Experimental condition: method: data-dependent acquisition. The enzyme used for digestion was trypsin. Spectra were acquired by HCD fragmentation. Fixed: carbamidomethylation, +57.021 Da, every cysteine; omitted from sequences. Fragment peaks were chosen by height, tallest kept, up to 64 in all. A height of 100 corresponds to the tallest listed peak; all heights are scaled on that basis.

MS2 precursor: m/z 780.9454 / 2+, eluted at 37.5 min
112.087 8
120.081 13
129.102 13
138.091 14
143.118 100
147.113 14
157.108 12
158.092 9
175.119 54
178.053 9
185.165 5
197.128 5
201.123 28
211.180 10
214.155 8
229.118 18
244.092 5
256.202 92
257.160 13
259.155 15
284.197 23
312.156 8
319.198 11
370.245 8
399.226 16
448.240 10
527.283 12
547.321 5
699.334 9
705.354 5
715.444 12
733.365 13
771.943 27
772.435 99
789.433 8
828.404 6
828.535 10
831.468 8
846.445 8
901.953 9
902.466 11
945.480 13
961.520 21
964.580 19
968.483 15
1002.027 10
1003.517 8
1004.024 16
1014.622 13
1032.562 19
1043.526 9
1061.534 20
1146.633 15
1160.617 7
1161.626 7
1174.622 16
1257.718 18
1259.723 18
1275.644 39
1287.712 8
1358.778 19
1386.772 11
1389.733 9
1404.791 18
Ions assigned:
772.435 parent-NH3 2+
175.119 y1
771.943 parent-H2O 2+
284.197 internal VLA
1061.534 b11
1358.778 a14
1404.791 y14
1257.718 y13
1174.622 b12
1146.633 a12
733.365 b7
257.160 y2-NH3
1014.622 y10
120.081 F immonium
157.108 y1-H2O
715.444 y7
1386.772 b14
828.535 y8
1043.526 b11-H2O
158.092 y1-NH3
846.445 b8
370.245 y3-NH3
1287.712 b13
112.087 R-NH3 immonium
244.092 internal GGE
Assignment: RFGGESVLAGSIIVR
Match confidence: 99%
PTMs: none
Chemical formula: C69H117N21O20
Monoisotopic mass: 1559.8784 Da
Precursor mass error: -1.4 ppm
Explained intensity: 41%
Measured neutral mass: 1559.876 Da
Stretches of unproven order: G3-E5, S6-V7, A9-S11